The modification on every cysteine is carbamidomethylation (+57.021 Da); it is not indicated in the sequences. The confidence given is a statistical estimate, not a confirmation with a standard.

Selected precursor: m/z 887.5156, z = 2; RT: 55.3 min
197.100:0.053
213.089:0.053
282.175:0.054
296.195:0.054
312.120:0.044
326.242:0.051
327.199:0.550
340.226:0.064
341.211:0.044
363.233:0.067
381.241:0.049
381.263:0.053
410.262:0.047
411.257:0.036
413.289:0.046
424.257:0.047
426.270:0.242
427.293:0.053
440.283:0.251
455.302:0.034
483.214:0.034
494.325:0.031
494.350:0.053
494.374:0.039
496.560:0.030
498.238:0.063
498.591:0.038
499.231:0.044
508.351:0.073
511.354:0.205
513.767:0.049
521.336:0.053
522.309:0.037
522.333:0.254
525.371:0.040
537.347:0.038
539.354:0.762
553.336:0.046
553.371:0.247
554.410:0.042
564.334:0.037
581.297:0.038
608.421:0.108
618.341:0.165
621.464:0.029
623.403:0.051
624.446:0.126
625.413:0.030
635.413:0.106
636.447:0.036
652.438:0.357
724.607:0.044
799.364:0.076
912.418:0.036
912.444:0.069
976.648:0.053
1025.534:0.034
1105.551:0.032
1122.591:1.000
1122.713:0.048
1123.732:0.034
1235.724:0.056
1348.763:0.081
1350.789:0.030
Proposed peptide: VNLVLIPILSVDGHER
Probability correct: 99%
Other candidates: nothing close
PTMs: none
Calculated monoisotopic mass: 1773.0149 Da
Precursor error: +1.0 ppm
Share of listed intensity explained: 67%
From protein: Peptidase, M14 family (CCNA_00313, A0A0H3C5L8)
Position in protein: 157-172
Taxon: Caulobacter vibrioides
Measured neutral mass: 1773.017 Da
Order not shown by the fragments: V1-L3, S10-D12, G13-R16
Fragment annotation: 326.242 -> internal-LVL; 327.199 -> b3; 411.257 -> internal-PILS; 426.270 -> b4; 440.283 -> internal-NLVL; 498.238 -> y4; 511.354 -> a5; 521.336 -> b5-H2O; 522.333 -> b5-NH3; 539.354 -> b5; 618.341 -> y11++; 624.446 -> a6; 635.413 -> b6-NH3; 652.438 -> b6; 799.364 -> y7; 912.444 -> y8; 1025.534 -> y9; 1105.551 -> y10-NH3; 1122.591 -> y10; 1348.763 -> y12

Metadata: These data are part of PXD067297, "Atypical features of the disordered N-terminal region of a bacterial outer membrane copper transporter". The sample was obtained from Caulobacter vibrioides NA1000. Proteins were subjected to digestion with trypsin. Mass spectrometer used: timsTOF Pro.